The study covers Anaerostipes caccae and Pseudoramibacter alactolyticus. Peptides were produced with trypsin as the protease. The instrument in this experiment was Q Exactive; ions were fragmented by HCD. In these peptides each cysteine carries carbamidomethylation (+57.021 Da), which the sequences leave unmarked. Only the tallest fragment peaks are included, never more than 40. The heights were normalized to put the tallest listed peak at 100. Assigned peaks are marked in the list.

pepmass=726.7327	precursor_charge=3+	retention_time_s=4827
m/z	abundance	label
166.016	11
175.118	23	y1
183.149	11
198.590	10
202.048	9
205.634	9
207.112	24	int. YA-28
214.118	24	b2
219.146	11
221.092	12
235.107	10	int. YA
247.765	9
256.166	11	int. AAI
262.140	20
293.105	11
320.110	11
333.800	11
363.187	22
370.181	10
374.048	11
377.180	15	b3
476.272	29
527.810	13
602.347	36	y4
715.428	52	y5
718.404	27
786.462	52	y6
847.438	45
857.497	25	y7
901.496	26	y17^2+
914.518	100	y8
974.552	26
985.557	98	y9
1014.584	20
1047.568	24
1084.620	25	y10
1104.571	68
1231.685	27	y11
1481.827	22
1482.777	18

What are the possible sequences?
* VNYALEGSIFVAGAAIQWLR (99%)

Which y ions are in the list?
y1, y4, y5, y6, y7, y8, y9, y10, y11 and y17.